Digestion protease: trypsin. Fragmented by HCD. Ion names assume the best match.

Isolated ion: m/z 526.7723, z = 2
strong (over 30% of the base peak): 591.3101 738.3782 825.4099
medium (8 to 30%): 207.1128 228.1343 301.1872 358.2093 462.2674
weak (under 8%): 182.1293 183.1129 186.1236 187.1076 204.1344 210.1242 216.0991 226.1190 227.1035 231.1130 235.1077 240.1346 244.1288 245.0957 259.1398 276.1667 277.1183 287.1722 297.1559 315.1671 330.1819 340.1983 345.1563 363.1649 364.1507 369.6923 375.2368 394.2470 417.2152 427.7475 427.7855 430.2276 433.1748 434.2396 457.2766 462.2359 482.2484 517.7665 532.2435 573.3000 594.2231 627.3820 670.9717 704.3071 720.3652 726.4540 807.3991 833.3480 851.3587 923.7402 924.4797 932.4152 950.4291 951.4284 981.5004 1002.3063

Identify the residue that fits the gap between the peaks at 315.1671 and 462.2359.
Subtraction gives 147.0688, which matches the residue mass of phenylalanine (F) (147.0684).

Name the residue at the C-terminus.
Arginine (R).

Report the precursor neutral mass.
Subtract 1.00728 from the m/z and multiply the result by 2: 1051.530 Da.

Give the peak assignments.
y2 = 276.1667; y3 = 375.2368; y4 = 462.2674; y5 = 591.3101; y6 = 738.3782; y6^2 = 369.6923; y7 = 825.4099; y8 = 924.4797; y9 = 981.5004; b3 = 228.1343; b4 = 315.1671; b5 = 462.2359; y2-17 = 259.1398; y3-17 = 358.2093; y5-18 = 573.3000; y6-18 = 720.3652; y7-18 = 807.3991; y9-18^2 = 482.2484; b3-18 = 210.1242; b4-18 = 297.1559; a4 = 287.1722; a5 = 434.2396; prec-18^2 = 517.7665; internal-VS = 187.1076; internal-SF-28 = 207.1128; internal-GVS-18 = 226.1190; internal-SF = 235.1077; internal-GVS = 244.1288; internal-FE = 277.1183; internal-SFE = 364.1507

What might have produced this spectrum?
AGVSFESVTR
Match probability: 0.99
Apparently also in the isolation window: EKPM(ox)YGEVVAVGPGK/3 at m/z 526.27, with y2 = 204.1344; y3 = 301.1872; y5 = 457.2766; y7 = 627.3820; y8 = 726.4540; b7 = 851.3587; b8 = 950.4291